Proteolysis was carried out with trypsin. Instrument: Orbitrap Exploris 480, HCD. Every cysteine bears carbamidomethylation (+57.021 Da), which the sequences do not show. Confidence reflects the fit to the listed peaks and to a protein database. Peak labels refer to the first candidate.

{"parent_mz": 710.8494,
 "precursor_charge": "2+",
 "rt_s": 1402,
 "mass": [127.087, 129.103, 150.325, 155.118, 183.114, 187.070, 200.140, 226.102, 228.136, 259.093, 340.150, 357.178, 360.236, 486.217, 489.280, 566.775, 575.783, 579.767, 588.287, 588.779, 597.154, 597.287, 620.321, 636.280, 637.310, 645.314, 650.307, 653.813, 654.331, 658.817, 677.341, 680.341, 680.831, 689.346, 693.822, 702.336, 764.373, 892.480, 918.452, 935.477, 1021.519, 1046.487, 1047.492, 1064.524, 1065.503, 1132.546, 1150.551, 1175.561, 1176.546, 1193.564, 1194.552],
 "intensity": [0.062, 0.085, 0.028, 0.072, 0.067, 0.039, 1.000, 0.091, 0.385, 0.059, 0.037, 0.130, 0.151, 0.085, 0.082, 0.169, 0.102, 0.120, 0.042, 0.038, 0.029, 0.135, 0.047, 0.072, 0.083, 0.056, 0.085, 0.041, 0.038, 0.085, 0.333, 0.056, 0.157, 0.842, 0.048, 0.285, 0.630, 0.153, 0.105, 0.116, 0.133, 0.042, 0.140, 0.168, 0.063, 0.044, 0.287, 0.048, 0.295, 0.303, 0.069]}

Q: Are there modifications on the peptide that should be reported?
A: Yes. To report: carbamylation on K5.

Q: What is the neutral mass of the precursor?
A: Multiplying (m/z − 1.00728) by 2 gives a neutral mass of 1419.684 Da.

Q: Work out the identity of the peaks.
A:
200.140 a2+
764.373 y7+
228.136 b2+
677.341 y6+
1193.564 y10+
1176.546 y10-NH3+
702.336 parent-NH3++
1064.524 y9+
360.236 y3+
1047.492 y9-NH3+
597.287 y10++
357.178 b3+
935.477 y8+
918.452 y8-NH3+
129.103 y1-H2O+
486.217 b4+
489.280 y4+
259.093 internal-EE
645.314 y11-NH3++
1175.561 y10-H2O+
620.321 y5+
187.070 internal-EG
340.150 b3-NH3+

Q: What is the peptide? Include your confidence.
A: NIEEK[Carbamyl]SGMEGRK
Reliability: 0.90
Other possibilities: none found